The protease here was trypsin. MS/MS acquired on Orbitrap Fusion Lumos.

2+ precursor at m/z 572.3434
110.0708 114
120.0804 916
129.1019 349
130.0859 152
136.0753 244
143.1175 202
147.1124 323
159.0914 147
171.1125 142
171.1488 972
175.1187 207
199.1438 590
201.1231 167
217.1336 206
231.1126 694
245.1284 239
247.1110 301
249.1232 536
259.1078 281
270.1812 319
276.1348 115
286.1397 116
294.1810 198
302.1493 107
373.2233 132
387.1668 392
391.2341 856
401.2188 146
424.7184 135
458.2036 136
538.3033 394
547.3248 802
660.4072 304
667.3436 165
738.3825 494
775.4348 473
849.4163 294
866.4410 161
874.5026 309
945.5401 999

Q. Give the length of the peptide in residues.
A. Its length is 11 residues.

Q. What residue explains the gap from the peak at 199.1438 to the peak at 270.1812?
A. A difference of 71.0374 is observed; it matches alanine (A), residue mass 71.0371.

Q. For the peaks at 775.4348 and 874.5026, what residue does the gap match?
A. The residue matching the gap of 99.0678 is valine (V), residue mass 99.0684.

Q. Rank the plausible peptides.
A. VVAVDLPGFVK (confidence 99%)

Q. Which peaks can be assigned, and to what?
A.
m/z 147.1124: y1+
m/z 547.3248: y5+
m/z 660.4072: y6+
m/z 775.4348: y7+
m/z 874.5026: y8+
m/z 945.5401: y9+
m/z 199.1438: b2+
m/z 270.1812: b3+
m/z 129.1019: y1-H2O+
m/z 130.0859: y1-NH3+
m/z 171.1488: a2+
m/z 143.1175: int. VA-CO
m/z 171.1125: int. VA
m/z 286.1397: int. AVD
m/z 302.1493: int. PGF
m/z 401.2188: int. PGFV
m/z 120.0804: immonium F

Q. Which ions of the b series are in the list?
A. b2 and b3.

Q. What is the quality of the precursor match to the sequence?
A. Error in ppm: +2.0 (calculated m/z 572.3422).